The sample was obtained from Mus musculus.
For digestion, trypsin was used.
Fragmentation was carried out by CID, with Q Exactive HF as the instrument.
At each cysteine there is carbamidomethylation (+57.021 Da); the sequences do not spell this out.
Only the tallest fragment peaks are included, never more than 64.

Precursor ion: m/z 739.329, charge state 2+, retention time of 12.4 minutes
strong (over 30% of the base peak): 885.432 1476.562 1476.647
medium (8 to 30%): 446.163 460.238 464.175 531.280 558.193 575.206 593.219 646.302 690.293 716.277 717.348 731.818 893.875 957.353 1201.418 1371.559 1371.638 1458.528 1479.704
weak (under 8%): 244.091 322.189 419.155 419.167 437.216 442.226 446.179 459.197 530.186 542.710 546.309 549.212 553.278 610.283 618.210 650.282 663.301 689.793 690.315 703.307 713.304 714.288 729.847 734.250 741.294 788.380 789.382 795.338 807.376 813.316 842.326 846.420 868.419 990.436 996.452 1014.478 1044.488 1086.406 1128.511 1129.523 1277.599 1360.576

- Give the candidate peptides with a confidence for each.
  EGYNEPAADAPSEK
Confidence: near certain, 99%
Lower-ranked matches: none

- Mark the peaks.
  442.226 y4-H2O+, 446.163 b4-H2O+, 460.238 y4+, 464.175 b4+, 531.280 y5+, 575.206 b5-H2O+, 593.219 b5+, 646.302 y6+, 717.348 y7+, 788.380 y8+, 868.419 y9-NH3+, 885.432 y9+, 996.452 y10-H2O+, 1014.478 y10+, 1128.511 y11+, 1129.523 y11+ isotope

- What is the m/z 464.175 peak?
  m/z 464.175 is b4+: the first 4 residues (EGYN), charge 1+.